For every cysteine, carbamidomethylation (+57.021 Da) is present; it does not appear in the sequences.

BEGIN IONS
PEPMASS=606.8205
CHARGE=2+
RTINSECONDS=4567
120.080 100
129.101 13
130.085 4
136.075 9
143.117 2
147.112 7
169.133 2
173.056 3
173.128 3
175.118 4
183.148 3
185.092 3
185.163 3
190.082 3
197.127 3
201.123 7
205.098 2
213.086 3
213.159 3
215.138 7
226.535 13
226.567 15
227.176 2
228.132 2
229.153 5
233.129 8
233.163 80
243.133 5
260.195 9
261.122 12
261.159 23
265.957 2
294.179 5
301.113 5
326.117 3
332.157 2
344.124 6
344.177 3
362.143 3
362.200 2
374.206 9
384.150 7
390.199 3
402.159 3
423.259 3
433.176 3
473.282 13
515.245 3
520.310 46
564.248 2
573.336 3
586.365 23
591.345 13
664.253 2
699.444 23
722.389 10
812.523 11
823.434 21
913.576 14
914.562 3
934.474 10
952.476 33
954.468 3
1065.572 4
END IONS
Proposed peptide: FLETMAPYLK
Estimated probability: 0.99
Precursor mass error: +0.3 ppm
Taxon: Fervidobacterium changbaicum
Peak identities: 120.08 immonium F, 129.10 y1-H2O, 130.09 y1-NH3, 136.08 immonium Y, 147.11 y1, 215.14 LE-CO internal, 233.13 PY-CO internal, 233.16 a2, 243.13 LE internal, 260.20 y2, 261.12 PY internal, 261.16 b2, 332.16 APY internal, 344.18 LET internal, 362.20 a3, 374.21 PYL internal, 390.20 b3, 423.26 y3, 433.18 ETMA internal, 520.31 y4, 591.35 y5, 722.39 y6, 823.43 y7, 934.47 y8-H2O, 952.48 y8, 1065.57 y9

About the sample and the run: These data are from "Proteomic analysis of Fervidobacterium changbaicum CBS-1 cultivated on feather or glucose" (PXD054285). Sampled organism(s): Fervidobacterium changbaicum. Sample conditions: strain: CBS-1; genome: CP026721. For digestion, trypsin was used. Spectra from Orbitrap Exploris 480.